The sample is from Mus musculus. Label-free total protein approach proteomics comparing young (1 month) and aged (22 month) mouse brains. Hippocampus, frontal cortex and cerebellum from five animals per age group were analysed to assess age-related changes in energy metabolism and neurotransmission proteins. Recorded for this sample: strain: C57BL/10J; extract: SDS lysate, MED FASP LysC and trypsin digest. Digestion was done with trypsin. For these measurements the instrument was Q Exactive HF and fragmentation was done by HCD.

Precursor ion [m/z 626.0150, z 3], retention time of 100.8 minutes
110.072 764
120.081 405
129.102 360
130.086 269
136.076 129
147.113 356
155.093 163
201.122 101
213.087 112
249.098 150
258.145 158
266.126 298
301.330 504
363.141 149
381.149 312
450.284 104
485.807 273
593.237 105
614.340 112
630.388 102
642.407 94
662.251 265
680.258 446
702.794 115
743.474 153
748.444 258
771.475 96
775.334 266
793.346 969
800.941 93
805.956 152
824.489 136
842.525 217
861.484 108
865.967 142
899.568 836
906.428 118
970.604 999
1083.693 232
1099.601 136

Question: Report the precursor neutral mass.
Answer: 1875.023 Da; that is (m/z − 1.00728) times 3.

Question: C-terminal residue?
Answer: K = lysine.

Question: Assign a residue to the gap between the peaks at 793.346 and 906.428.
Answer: A gap of 113.082 fits leucine or isoleucine (L/I), residue mass 113.084.

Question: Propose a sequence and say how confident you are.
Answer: HQDPDSLIAGVIRVVEK 0.99

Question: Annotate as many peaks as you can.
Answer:
- y1, 147.11
- y5, 630.39
- y6, 743.47
- y8, 899.57
- y8^2+, 450.28
- y9, 970.60
- y9^2+, 485.81
- y10, 1083.69
- y12^2+, 642.41
- y14^2+, 748.44
- y15^2+, 805.96
- b2, 266.13
- b3, 381.15
- b5, 593.24
- b6, 680.26
- b7, 793.35
- b8, 906.43
- b15^2+, 800.94
- y1-H2O, 129.10
- y1-NH3, 130.09
- y2-H2O, 258.15
- y16-NH3^2+, 861.48
- b2-NH3, 249.10
- b3-H2O, 363.14
- b6-H2O, 662.25
- b7-H2O, 775.33
- internal SL, 201.12
- internal DP, 213.09
- imm H, 110.07